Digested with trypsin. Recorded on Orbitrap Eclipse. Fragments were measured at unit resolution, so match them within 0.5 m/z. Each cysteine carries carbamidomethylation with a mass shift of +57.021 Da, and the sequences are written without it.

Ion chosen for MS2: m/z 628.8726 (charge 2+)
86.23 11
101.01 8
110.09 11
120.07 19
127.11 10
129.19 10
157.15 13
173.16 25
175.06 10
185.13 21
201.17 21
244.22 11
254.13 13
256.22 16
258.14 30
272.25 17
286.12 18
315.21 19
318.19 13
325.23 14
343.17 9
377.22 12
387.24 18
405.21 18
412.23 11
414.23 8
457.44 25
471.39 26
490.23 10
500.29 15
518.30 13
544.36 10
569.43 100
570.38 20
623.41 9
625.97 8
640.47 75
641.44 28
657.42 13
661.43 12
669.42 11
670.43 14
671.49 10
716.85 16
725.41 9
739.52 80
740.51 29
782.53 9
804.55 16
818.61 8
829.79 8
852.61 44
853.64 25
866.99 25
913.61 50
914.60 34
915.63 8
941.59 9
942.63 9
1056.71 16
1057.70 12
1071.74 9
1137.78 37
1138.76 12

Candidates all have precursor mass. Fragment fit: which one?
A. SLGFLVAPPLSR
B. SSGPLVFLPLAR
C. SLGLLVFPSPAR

The answer is A. Matched fragment ions of the b and y series: 11 for A, 3 for B and 8 for C.

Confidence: 99%
Identified fragments:
- y5, 569.43
- y7, 739.52
- y6, 640.47
- y8, 852.61
- b3, 258.14
- y7 13C, 740.51
- y6 13C, 641.44
- y8 13C, 853.64
- a2, 173.16
- b2, 201.17
- y5 13C, 570.38
- imm. F, 120.07
- b4-H2O, 387.24
- b4, 405.21
- y10, 1056.71
- b5-H2O or y9^2, 500.29
- b7-H2O, 670.43
- b5, 518.30
- y1-H2O, 157.15
- a4, 377.22
- y10 13C, 1057.70
- y2-H2O, 244.22
- imm. L/I, 86.23
- y1, 175.06
- y6-NH3, 623.41